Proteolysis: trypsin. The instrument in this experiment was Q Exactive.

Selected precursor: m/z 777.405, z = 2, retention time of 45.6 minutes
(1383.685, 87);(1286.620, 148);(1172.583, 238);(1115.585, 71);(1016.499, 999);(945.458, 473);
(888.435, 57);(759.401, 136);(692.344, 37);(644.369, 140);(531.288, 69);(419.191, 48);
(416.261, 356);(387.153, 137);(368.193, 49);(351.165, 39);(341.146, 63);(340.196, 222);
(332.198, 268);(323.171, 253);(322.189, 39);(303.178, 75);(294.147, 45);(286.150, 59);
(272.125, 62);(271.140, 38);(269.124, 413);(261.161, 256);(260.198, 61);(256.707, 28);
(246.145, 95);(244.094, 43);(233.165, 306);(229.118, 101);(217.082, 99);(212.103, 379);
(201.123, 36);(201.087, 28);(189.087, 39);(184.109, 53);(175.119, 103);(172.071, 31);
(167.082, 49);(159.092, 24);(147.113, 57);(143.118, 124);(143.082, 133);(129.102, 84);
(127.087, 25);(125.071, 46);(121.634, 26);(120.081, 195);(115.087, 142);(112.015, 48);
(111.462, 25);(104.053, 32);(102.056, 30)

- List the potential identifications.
  GIPNGVAGEDIDLGAR (99%)

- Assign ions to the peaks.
  imm E = 102.056 | a2 = 143.118 | internal NG = 172.071 | y1 = 175.119 | internal PN-CO = 184.109 | internal DI-CO = 201.123 | internal PN = 212.103 | internal DI = 229.118 | internal PNG = 269.124 | internal NGV = 271.140 | y3-NH3 = 286.150 | y3 = 303.178 | internal PNGV = 368.193 | y4 = 416.261 | y5 = 531.288 | y6 = 644.369 | y14²⁺ = 692.344 | y7 = 759.401 | y8 = 888.435 | y9 = 945.458 | y10 = 1016.499 | y11 = 1115.585 | y12 = 1172.583 | y13 = 1286.620 | y14 = 1383.685